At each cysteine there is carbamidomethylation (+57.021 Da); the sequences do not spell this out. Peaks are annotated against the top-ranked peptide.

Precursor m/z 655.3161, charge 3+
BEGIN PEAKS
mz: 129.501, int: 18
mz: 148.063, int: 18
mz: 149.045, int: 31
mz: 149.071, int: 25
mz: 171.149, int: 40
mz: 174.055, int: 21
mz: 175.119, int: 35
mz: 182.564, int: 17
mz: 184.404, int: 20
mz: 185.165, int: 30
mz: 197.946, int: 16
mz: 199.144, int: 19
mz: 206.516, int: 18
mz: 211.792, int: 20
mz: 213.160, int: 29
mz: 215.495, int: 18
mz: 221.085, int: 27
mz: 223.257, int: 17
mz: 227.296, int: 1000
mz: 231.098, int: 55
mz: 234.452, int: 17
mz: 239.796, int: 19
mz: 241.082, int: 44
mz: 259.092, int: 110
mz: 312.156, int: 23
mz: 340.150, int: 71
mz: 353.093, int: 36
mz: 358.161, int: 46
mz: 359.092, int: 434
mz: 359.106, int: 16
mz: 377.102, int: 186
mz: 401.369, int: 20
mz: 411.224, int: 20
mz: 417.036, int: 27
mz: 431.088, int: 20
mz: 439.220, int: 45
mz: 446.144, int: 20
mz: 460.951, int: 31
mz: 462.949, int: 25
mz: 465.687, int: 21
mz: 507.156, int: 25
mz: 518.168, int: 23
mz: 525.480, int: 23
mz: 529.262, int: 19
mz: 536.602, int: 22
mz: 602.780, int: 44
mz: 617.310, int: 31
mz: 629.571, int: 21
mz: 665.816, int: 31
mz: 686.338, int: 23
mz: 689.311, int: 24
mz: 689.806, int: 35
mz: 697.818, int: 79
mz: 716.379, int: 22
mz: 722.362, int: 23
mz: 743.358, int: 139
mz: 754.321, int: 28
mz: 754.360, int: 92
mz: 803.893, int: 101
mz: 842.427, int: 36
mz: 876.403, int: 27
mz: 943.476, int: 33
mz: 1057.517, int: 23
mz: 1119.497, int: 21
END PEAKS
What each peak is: [(175.119, "y1"), (686.338, "y5"), (743.358, "y6"), (842.427, "y7"), (943.476, "y8"), (1057.517, "y9"), (529.262, "y9^2+"), (602.780, "y10^2+"), (697.818, "y11^2+"), (754.360, "y12^2+"), (803.893, "y13^2+"), (259.092, "b2"), (358.161, "b3"), (665.816, "y11-CH4SO^2+"), (689.311, "y11-NH3^2+"), (722.362, "y12-CH4SO^2+"), (241.082, "b2-H2O"), (340.150, "b3-H2O"), (439.220, "b4-H2O"), (231.098, "a2")]
Candidate: EEVVLW(kyn)M(ox)NTVGPYHNR
Probability: 90%
Other possibilities: none close
Modified residues: oxidation to kynurenine on W6 and oxidation on M7; Calculated monoisotopic mass: 1962.9258 Da; Mass error: +0.3 ppm; Bond coverage: 11 of 15; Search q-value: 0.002; Protein match: Transmembrane 9 superfamily member 3 (TM9SF3, Q9HD45); Residues: 39-54; Species: Homo sapiens; Order not fixed by the main ion series: P12-N15

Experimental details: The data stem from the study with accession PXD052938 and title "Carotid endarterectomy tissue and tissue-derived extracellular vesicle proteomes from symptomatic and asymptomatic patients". The sample comes from Homo sapiens. Peptides were generated by digestion with trypsin. Precursors were fragmented using HCD; instrument: Orbitrap Exploris 480.